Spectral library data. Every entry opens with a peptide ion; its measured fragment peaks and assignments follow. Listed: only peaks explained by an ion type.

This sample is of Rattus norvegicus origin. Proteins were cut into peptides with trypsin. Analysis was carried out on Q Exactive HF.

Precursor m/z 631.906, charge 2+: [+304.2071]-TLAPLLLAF
120.081 4 imm. F
157.133 4 int LA-CO
166.086 9 y1
183.149 5 int PL-CO
185.128 4 int LA
199.180 2 int LL-CO
211.144 6 int PL
227.175 2 int LL
237.123 6 y2
305.214 1 cleaved tag
324.228 3 int PLL
406.262 5 b1
491.351 1 a2
501.335 1 b2-H2O
519.346 13 b2
562.388 3 a3
590.383 100 b3
687.436 34 b4
772.525 10 a5
800.520 100 b5
885.609 5 a6
913.604 31 b6
Confidence in the match: 99%

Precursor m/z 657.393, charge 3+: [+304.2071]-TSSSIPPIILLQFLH
110.071 21 imm. H
120.081 10 imm. F
156.077 63 y1
183.149 16 int IP-CO
211.144 14 int IP
242.150 6 int LQ
269.161 11 y2
308.197 16 int IPP
389.218 8 int LQF
406.262 9 b1
416.229 8 y3
421.281 19 int IPPI
437.312 8 int PIIL
493.294 6 b2
502.302 7 int LLQF
527.261 5 y4-NH3
534.365 15 int PPIIL
562.315 8 b3-H2O
580.326 18 b3
639.363 18 a4
647.449 23 int PPIILL
649.348 49 b4-H2O
667.358 100 b4
752.447 29 a5
762.431 22 b5-H2O
770.456 15 y6
780.442 60 b5
883.540 19 y7
996.624 7 y8
1093.677 23 y9
1190.729 41 y10
Confidence in the match: 99%

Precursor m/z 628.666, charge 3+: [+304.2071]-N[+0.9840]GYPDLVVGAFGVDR
120.081 18 imm. F
136.076 10 imm. Y
175.119 17 y1
213.087 24 int PD
273.119 4 y2-NH3
305.214 9 cleaved tag
326.171 6 int PDL
420.241 5 b1
446.235 11 y4
477.263 8 b2
593.304 12 y5
612.331 11 a3
640.326 55 b3
664.341 11 y6
721.363 66 y7
820.431 57 y8
852.405 100 b5
919.498 15 y9
965.489 36 b6
1064.557 7 b7
Confidence in the match: 99%

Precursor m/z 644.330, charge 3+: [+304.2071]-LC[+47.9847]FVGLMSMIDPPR
120.081 4 imm. F
175.119 18 y1
185.116 2 y3++
191.085 5 int MS-CO
201.069 2 int MS-H2O
219.080 5 int MS
255.145 2 y2-NH3
272.172 3 y2
305.214 3 cleaved tag
351.214 5 y3-H2O
352.198 7 y3-NH3
369.224 100 y3
390.303 3 a1
418.298 25 b1
484.251 5 y4
569.292 23 b2
597.335 7 y5
688.365 14 a3
716.360 31 b3
728.375 7 y6
815.409 23 y7
872.450 16 b5
946.447 10 y8
1116.553 4 y10
Confidence in the match: 90%